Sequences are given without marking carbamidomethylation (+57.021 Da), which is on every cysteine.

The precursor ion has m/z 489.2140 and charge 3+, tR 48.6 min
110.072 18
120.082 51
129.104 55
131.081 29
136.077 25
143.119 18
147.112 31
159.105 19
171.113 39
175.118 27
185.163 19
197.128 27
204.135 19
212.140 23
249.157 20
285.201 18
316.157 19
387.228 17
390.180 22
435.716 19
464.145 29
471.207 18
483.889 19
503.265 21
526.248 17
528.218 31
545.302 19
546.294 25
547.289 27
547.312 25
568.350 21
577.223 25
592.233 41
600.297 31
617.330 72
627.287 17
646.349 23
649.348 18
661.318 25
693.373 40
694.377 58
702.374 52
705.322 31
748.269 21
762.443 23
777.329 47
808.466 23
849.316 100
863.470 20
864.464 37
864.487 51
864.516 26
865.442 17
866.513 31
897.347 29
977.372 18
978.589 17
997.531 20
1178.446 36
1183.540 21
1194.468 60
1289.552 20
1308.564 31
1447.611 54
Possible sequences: no confident match

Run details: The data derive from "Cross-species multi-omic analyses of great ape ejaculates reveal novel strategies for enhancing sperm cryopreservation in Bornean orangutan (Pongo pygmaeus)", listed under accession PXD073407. Organisms in this study: Pan troglodytes and Pongo pygmaeus. Sample conditions: material: sperm cells. The sample was digested using trypsin. The mass spectrometer used for acquisition was Orbitrap Fusion.